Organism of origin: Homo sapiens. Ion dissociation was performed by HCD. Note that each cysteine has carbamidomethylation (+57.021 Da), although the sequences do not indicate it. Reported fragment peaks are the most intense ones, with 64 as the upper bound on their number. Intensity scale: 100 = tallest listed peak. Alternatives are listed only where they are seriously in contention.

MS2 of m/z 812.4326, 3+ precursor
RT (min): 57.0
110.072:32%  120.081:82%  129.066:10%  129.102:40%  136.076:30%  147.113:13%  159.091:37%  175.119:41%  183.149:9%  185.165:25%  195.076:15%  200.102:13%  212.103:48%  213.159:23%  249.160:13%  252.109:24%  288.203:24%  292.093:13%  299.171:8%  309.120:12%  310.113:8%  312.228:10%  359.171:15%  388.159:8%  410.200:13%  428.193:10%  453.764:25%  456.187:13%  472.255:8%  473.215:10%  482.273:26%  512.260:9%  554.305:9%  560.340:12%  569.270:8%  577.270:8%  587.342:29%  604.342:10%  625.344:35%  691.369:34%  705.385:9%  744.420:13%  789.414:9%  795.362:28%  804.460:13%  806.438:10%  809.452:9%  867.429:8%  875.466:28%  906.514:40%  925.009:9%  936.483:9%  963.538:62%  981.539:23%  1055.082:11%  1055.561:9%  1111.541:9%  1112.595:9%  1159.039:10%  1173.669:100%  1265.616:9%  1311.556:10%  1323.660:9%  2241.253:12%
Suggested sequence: NPNFLVDFGKEPLGPALAHELR via the M+1 peak (0.90)
PTMs: none | Molecular formula: C112H172N30O31 | Calculated mass: 2433.2805 Da | Explained intensity: 60% | Protein's organism: Homo sapiens | Residues whose order the peaks leave open: N1-P2, D7-F8, G9-E11, P12-L13, P15-L17, H19-E20
Peak annotations:
110.072:32%[H immonium]  120.081:82%[F immonium]  129.066:10%[?]  129.102:40%[?]  136.076:30%[?]  147.113:13%[?]  159.091:37%[?]  175.119:41%[y1]  183.149:9%[?]  185.165:25%[int. LV-CO]  195.076:15%[b2-NH3]  200.102:13%[?]  212.103:48%[b2]  213.159:23%[int. LV]  249.160:13%[?]  252.109:24%[?]  288.203:24%[y2]  292.093:13%[?]  299.171:8%[?]  309.120:12%[b3-NH3]  310.113:8%[?]  312.228:10%[?]  359.171:15%[int. PNF]  388.159:8%[?]  410.200:13%[?]  428.193:10%[?]  453.764:25%[y8 2+]  456.187:13%[b4-NH3]  472.255:8%[int. PNFL]  473.215:10%[b4]  482.273:26%[y9 2+]  512.260:9%[?]  554.305:9%[y4]  560.340:12%[?]  569.270:8%[b5-NH3]  577.270:8%[?]  587.342:29%[y11 2+]  604.342:10%[?]  625.344:35%[y5]  691.369:34%[?]  705.385:9%[?]  744.420:13%[y14 2+]  789.414:9%[?]  795.362:28%[?]  804.460:13%[?]  806.438:10%[?]  809.452:9%[?]  867.429:8%[?]  875.466:28%[y16 2+]  906.514:40%[y8]  925.009:9%[y17 2+]  936.483:9%[?]  963.538:62%[y9]  981.539:23%[y18 2+]  1055.082:11%[y19 2+]  1055.561:9%[?]  1111.541:9%[?]  1112.595:9%[?]  1159.039:10%[?]  1173.669:100%[y11]  1265.616:9%[?]  1311.556:10%[?]  1323.660:9%[?]  2241.253:12%[?]